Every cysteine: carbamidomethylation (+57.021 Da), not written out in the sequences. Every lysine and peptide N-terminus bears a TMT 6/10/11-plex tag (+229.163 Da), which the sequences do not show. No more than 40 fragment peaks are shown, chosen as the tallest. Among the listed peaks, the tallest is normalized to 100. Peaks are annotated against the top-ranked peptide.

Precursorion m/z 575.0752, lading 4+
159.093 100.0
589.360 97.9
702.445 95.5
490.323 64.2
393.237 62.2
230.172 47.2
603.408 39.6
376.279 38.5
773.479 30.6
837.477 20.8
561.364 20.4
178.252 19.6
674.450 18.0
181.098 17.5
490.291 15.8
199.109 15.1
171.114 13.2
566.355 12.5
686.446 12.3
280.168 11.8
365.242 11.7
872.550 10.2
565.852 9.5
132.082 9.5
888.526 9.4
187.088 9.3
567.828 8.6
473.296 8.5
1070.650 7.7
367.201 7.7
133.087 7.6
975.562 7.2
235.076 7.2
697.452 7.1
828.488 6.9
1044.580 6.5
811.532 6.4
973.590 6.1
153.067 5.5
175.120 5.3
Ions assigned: 159.093 [imm(W)], 171.114 [internal TP-CO], 181.098 [internal TP-H2O], 199.109 [internal TP], 230.172 [intact tag], 235.076 [internal SM[Oxidation]], 365.242 [a1], 376.279 [y1], 393.237 [b1], 473.296 [y2-NH3], 490.291 [b2], 490.323 [y2], 561.364 [a3], 567.828 [y8^2], 589.360 [b3], 603.408 [y3], 674.450 [a4], 686.446 [y4-CH4SO], 702.445 [b4], 773.479 [y5-CH4SO], 837.477 [y5], 872.550 [y6-CH4SO], 888.526 [b5], 973.590 [y7-CH4SO], 975.562 [b6], 1044.580 [b7-H2O], 1070.650 [y8-CH4SO]
Proposed sequence: YPVIWSSTPTVSM[Oxidation]LNK [secure]
Error: +7.6 ppm; Intensity explained: 87%; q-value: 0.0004; Residues the ladder does not order: S7-T8, P9-V11, S12-M13

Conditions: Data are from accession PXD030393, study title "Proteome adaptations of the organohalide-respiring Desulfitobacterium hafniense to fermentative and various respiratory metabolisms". In terms of species, the sample is from Desulfitobacterium hafniense DCB-2. Conditions of this sample: strain: DCB-2; material: cells; extract: OFF-Gel peptide fraction; fraction: 12. The digesting enzyme was trypsin. MS/MS on Orbitrap Fusion Lumos, fragmentation by HCD.